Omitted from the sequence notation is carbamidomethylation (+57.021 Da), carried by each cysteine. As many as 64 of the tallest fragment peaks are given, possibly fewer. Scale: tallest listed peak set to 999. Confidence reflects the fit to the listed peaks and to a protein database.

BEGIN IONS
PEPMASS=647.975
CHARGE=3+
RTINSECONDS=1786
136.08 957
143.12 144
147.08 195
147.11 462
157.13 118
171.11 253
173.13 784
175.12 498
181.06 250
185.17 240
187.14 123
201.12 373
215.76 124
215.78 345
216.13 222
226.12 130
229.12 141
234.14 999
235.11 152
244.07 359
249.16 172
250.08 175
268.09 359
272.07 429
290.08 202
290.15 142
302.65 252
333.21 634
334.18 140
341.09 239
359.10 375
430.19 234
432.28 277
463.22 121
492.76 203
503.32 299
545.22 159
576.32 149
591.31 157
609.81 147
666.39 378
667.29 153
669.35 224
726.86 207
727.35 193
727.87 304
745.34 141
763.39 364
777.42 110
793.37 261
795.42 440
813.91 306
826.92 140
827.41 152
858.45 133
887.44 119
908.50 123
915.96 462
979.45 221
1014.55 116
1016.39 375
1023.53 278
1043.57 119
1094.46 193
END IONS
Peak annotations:
- Y immonium, 136.08
- internal AV-CO, 143.12
- y1, 147.11
- internal AV, 171.11
- internal SL-CO, 173.13
- internal SL, 201.12
- y2-H2O, 216.13
- internal LD, 229.12
- y2, 234.14
- internal YA, 235.11
- b2-H2O, 272.07
- b2, 290.08
- y3, 333.21
- internal YAV, 334.18
- b3-H2O, 359.10
- internal DGEK, 430.19
- y4, 432.28
- internal EYAV, 463.22
- y5, 503.32
- y10++, 576.32
- y6, 666.39
- y12++, 669.35
- y13++, 726.86
- y7-H2O, 777.42
- y7, 795.42
- y15++, 826.92
- y8, 908.50
- b9-H2O, 1016.39
- y9, 1023.53
Proposed peptide: ECSLDGEKDIEYAVVSK
Match probability: 99%
Other possibilities: nothing close
Molecular formula: C82H132N20O32S; Explained intensity: 56%; Bonds covered: 13 of 16; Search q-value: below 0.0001; Residues whose order the peaks leave open: E1-C2, S3-L4, G6-E7

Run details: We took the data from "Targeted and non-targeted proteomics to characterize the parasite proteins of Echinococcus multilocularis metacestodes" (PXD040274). Sample: Echinococcus multilocularis. Sample details: material: metacestode vesicle tissue; method: nanoLC C18, Q Exactive, data-dependent label-free. Enzyme used for proteolysis: trypsin. Acquired with HCD fragmentation.